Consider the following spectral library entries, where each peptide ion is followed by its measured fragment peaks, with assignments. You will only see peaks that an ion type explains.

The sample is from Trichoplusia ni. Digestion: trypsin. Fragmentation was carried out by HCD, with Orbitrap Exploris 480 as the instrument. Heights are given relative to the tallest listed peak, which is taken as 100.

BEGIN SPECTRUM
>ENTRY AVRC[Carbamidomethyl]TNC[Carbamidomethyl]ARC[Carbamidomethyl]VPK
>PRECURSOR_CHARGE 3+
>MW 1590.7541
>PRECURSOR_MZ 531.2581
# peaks
(129.102,38) y1-H2O
(130.086,6) y1-NH3
(133.043,20) Imm-C(cam)
(143.118,24) a2
(147.113,25) y1
(171.112,7) b2
(226.155,32) y2-H2O
(227.138,7) y2-NH3
(244.165,67) y2
(351.670,6) b6++
(525.582,6) p-NH3+++
(536.742,6) b9-NH3++
(545.255,39) b9++
(588.290,6) b5
(616.760,13) b10-NH3++
(625.271,100) b10++
(674.805,96) b11++
(702.336,13) b6
(702.820,15) y11-NH3++
END SPECTRUM
Estimated confidence: 98%

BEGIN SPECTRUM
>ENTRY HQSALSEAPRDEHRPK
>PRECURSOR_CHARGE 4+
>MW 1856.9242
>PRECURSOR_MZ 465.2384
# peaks
(129.102,15) y1-H2O
(147.113,11) y1
(216.098,7) int. QS
(266.125,20) b2
(269.166,5) y4++
(324.682,10) y5-H2O++
(333.687,9) y5++
(335.147,11) b3-H2O
(353.157,20) b3
(396.199,6) a4
(406.183,19) b4-H2O
(424.193,43) b4
(440.228,5) int. APRD
(517.777,25) y8++
(537.278,20) b5
(537.327,15) y4
(553.296,59) y9++
(609.309,10) y10-NH3++
(617.817,42) y10++
(652.331,8) y11-H2O++
(652.826,19) y11-NH3++
(661.333,100) y11++
(717.876,14) y12++
END SPECTRUM
Estimated confidence: 99%

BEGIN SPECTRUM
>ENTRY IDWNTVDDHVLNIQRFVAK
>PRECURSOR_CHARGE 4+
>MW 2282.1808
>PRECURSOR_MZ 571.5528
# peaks
(120.081,8) Imm-F
(129.102,31) y1-H2O
(130.086,21) y1-NH3
(147.113,29) y1
(159.091,100) Imm-W
(201.123,40) a2
(216.098,11) int. NT
(218.150,15) y2
(229.118,31) b2
(274.118,58) int. DW-CO
(301.130,8) int. WN
(302.113,28) int. DW
(368.120,9) int. DDH
(467.189,10) int. VDDH
(662.896,25) y11++
(720.409,13) y12++
(748.447,15) y6
(777.922,31) y13++
(818.950,8) y14-NH3++
(827.455,35) y14++
(861.529,10) y7
(877.979,38) y15++
(926.490,21) y16-NH3++
(935.003,38) y16++
(975.572,19) y8
(1088.657,35) y9
(1187.728,13) y10
END SPECTRUM
Estimated confidence: 99%

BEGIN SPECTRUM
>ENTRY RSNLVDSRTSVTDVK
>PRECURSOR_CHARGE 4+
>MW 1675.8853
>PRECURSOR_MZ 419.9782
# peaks
(129.102,30) y1-H2O
(130.086,24) y1-NH3
(147.113,49) y1
(187.107,3) int. SV
(217.082,4) int. TD
(227.113,2) b2-NH3
(228.170,5) y2-H2O
(244.140,5) b2
(246.181,60) y2
(330.188,13) a3
(341.156,4) b3-NH3
(358.183,89) b3
(361.208,3) y3
(443.272,60) a4
(454.239,5) b4-NH3
(462.255,5) y4
(471.267,100) b4
(496.772,26) y9++
(545.279,4) y10-H2O++
(554.285,62) y10++
(558.791,2) b10++
(603.820,10) y11++
END SPECTRUM
Estimated confidence: 99%

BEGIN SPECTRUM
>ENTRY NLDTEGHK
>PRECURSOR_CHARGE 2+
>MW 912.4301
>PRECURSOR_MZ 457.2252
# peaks
(129.102,26) y1-H2O
(130.087,14) y1-NH3
(147.113,18) y1
(195.088,7) int. GH
(200.139,100) a2
(211.108,10) b2-NH3
(228.134,12) b2
(284.172,7) y2
(286.145,6) y5++
(341.193,14) y3
(571.283,28) y5
(668.303,17) y6-H2O
(686.311,88) y6
(799.395,9) y7
END SPECTRUM
Estimated confidence: 90%